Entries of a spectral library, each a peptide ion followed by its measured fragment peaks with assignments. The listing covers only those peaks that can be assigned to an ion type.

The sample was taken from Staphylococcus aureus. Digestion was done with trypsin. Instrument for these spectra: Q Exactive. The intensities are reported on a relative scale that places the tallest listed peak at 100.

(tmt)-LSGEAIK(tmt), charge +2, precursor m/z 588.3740
1) (230.170 100.0) (tag ion)
2) (274.103 1.9) (internal SGE)
3) (315.259 23.3) (a1)
4) (343.254 29.4) (b1)
5) (345.140 3.7) (internal SGEA)
6) (376.275 43.7) (y1)
7) (402.292 2.6) (a2)
8) (430.286 12.3) (b2)
9) (487.307 5.4) (b3)
10) (489.359 15.8) (y2)
11) (560.396 15.4) (y3)
12) (616.350 22.9) (b4)
13) (659.393 4.3) (a5)
14) (687.387 22.1) (b5)
15) (689.439 2.9) (y4)
16) (746.460 9.2) (y5)
17) (772.476 3.1) (a6)
18) (800.471 11.2) (b6)
19) (815.479 1.3) (y6-H2O)
20) (833.492 21.2) (y6)
Confidence: high

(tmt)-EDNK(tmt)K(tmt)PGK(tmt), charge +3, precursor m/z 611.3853
1) (230.170 100.0) (tag ion)
2) (331.218 8.2) (a1)
3) (359.213 12.9) (b1)
4) (376.275 13.8) (y1)
5) (433.297 6.7) (y2)
6) (474.240 50.1) (b2)
7) (530.350 84.3) (y3)
8) (588.283 6.1) (b3)
9) (605.383 7.6) (p-H2O+++)
10) (887.607 16.8) (y4)
11) (917.545 7.0) (a4)
12) (945.540 12.2) (b4)
13) (1244.863 7.5) (y5)
14) (1274.804 23.9) (a5)
15) (1302.797 35.9) (b5)
16) (1341.880 6.1) (y6-NH3)
17) (1358.908 83.2) (y6)
18) (1456.882 3.0) (b7)
19) (1473.934 19.0) (y7)
Confidence: high

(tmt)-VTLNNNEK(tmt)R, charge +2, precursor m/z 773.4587
1) (112.087 6.7) (immonium R-NH3)
2) (175.119 33.9) (y1)
3) (230.170 100.0) (tag ion)
4) (301.243 37.7) (a1)
5) (329.238 53.2) (b1)
6) (402.291 3.0) (a2)
7) (430.286 28.0) (b2)
8) (515.344 6.4) (y2-NH3)
9) (532.377 42.8) (y2)
10) (543.370 13.0) (b3)
11) (657.412 10.6) (b4)
12) (758.434 6.3) (y4-NH3)
13) (764.452 17.5) (p-H2O++)
14) (771.456 7.8) (b5)
15) (775.461 6.7) (y4)
16) (872.478 7.4) (y5-NH3)
17) (885.497 8.1) (b6)
18) (889.502 9.2) (y5)
19) (1003.546 19.1) (y6)
20) (1014.541 24.0) (b7)
21) (1099.604 4.6) (y7-NH3)
22) (1116.631 19.5) (y7)
23) (1200.653 16.7) (y8-NH3)
24) (1217.678 74.2) (y8)
25) (1343.798 4.4) (a8)
26) (1371.795 11.0) (b8)
Confidence: high